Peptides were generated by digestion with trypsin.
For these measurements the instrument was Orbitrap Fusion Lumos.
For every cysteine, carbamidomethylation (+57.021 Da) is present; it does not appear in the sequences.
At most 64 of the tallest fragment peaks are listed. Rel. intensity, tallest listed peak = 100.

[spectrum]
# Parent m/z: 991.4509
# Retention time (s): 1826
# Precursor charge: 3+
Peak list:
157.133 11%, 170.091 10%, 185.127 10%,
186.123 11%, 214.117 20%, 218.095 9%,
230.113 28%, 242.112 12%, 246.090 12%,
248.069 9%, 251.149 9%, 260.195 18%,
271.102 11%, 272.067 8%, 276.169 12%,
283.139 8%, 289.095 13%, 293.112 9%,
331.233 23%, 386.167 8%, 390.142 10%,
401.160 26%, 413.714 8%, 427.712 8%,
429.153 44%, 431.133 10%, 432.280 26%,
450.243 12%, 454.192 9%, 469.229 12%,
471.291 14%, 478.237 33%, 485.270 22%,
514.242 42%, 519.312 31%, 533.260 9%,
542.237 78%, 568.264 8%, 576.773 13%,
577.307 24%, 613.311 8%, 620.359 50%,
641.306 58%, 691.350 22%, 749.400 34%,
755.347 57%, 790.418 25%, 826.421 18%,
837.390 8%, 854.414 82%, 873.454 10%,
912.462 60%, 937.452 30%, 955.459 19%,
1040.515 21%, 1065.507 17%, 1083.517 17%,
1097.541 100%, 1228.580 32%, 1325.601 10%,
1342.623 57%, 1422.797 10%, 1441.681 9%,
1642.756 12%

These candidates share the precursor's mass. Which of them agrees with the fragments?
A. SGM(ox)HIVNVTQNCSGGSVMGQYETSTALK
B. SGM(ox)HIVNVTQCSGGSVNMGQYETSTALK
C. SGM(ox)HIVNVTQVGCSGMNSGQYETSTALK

Answer: B
Matched b and y ions per candidate: 19 for A, 22 for B and 18 for C.

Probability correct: 0.99
Interpreted peaks: 157.13 internal AL-CO, 185.13 internal AL, 186.12 internal VN-CO, 214.12 internal VN, 218.10 internal NM-CO, 230.11 internal TQ, 246.09 internal NM, 248.07 internal CS, 251.15 internal HI, 260.20 y2, 289.10 internal QC, 293.11 internal YE, 331.23 y3, 390.14 internal TQC, 401.16 a4, 427.71 b8++, 429.15 b4, 432.28 y4, 469.23 b9-H2O++, 478.24 b9++, 514.24 a5, 519.31 y5, 533.26 b10-H2O++, 542.24 b5, 577.31 b6-CH4SO, 613.31 a6, 620.36 y6, 641.31 b6, 691.35 b7-CH4SO, 749.40 y7, 755.35 b7, 790.42 b8-CH4SO, 826.42 a8, 837.39 b8-NH3, 854.41 b8, 912.46 y8, 937.45 b9-H2O, 955.46 b9, 1040.52 y9, 1065.51 b10-H2O, 1083.52 b10, 1097.54 y10, 1228.58 y11, 1325.60 y12-NH3, 1342.62 y12, 1441.68 y13, 1642.76 y16